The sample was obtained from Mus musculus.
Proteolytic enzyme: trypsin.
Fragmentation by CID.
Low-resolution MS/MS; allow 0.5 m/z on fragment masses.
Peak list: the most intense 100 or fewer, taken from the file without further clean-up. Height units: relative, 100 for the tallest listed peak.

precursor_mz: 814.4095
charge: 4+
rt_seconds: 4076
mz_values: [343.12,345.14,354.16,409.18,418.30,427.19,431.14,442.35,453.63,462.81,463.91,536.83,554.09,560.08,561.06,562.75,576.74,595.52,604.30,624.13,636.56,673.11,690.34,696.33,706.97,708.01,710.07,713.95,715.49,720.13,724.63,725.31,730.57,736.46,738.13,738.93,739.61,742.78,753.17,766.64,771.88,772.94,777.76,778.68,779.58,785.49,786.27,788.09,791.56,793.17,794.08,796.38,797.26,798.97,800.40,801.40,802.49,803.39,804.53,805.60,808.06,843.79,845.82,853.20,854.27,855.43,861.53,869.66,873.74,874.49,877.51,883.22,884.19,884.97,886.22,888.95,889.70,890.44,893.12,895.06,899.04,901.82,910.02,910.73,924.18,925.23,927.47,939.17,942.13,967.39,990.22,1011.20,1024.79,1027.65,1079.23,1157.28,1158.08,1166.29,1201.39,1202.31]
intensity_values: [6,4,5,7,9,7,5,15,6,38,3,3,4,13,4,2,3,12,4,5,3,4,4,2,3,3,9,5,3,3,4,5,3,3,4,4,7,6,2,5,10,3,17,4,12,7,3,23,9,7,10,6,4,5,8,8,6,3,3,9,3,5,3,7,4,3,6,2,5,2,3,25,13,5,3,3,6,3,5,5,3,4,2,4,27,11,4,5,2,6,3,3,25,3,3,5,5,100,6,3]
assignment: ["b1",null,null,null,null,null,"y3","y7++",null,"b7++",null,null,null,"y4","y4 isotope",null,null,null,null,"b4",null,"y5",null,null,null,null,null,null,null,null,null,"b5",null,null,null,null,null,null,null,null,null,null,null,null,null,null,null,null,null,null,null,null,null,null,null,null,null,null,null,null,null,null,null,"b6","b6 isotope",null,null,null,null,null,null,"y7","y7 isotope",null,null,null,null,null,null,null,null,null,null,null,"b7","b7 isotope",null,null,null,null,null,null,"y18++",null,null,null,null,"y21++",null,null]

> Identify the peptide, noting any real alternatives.
[TMT6plex]-LPPSTQAPSVNGVC[Carbamidomethyl]TDTDSSQPLLEQQR - 0.99

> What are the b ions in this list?
b1, b4, b5, b6 and b7.

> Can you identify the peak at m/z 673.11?
The m/z 673.11 peak is y5, meaning the last 5 residues (LEQQR), charge 1+.